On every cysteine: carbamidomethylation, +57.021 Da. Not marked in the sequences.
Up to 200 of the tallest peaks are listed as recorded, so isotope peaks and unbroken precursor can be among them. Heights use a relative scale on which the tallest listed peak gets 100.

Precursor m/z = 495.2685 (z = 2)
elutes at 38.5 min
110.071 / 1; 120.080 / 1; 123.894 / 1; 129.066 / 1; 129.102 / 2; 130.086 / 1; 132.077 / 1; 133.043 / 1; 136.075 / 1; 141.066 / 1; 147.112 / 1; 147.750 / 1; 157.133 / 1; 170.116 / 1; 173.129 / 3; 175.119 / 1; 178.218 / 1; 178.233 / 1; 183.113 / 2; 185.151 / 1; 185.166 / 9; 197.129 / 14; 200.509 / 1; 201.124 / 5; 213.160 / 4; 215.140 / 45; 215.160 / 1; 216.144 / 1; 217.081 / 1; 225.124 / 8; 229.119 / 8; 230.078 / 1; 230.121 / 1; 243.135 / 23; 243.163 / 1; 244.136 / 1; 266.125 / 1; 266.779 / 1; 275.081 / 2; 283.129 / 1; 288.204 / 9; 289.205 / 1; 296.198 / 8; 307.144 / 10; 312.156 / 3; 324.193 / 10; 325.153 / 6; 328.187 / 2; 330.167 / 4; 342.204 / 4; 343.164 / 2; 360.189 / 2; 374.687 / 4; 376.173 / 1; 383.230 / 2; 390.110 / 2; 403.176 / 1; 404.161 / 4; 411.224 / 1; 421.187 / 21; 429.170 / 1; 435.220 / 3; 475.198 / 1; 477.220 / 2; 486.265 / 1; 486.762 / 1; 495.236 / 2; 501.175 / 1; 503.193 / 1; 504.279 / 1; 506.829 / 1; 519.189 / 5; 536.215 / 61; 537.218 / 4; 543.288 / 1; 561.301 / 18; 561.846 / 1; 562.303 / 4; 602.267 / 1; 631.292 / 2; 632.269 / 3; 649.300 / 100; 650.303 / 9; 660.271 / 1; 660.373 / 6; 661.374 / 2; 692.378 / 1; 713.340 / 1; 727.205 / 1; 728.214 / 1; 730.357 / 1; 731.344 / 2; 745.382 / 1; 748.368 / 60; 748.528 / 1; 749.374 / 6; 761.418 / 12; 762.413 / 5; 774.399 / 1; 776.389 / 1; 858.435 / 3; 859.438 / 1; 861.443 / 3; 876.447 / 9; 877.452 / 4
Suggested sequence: IDTVGTDIR (almost certain)
Modified residues: none
Theoretical neutral mass: 988.5189 Da
Precursor mass error: +3.6 ppm
Intensity explained: 16%
Precursor neutral mass: 988.522 Da
Residues whose order the peaks leave open: T6-D7
Peak labels: 561.30 = y5 | 761.42 = y7 | 876.45 = y8 | 288.20 = y2 | 229.12 = b2 | 660.37 = y6 | 201.12 = a2 | 877.45 = y8 iso1 | 562.30 = y5 iso1 | 330.17 = b3 | 312.16 = b3-18 | 858.44 = y8-18 | 661.37 = y6 iso1 | 504.28 = y4 | 175.12 = y1 | 411.22 = b4-18 | 543.29 = y5-18 | 230.12 = b2 iso1 | 859.44 = y8-18 iso1 | 486.27 = y4-18 | 289.21 = y2 iso1
Apparently also in the isolation window: ELVLDNCK, 2+, precursor 495.75. Ions: 147.11 = y1 | 243.14 = b2 | 307.14 = y2 | 342.20 = b3 | 421.19 = y3 | 536.22 = y4 | 649.30 = y5 | 748.37 = y6

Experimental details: Digestion protease: trypsin. Fragmentation: HCD; instrument: Orbitrap Fusion Lumos.